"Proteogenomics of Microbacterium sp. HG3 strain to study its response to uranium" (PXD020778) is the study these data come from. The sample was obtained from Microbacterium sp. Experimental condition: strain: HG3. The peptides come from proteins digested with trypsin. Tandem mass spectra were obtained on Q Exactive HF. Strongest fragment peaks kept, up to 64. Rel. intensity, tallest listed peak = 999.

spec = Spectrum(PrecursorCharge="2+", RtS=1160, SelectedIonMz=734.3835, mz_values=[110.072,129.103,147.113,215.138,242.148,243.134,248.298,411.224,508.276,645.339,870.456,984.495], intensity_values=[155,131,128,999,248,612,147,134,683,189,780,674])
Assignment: EILQNPQHPYTK (leaning); else QILENPQHPYTK (doubtful)
Measured neutral mass: 1466.752 Da
Matched peaks for the leading candidate: y1 (147.113), y3 (411.224), y4 (508.276), y5 (645.339), y7 (870.456), y8 (984.495), b2 (243.134), y1-H2O (129.103), a2 (215.138), int LQ (242.148), H immonium (110.072)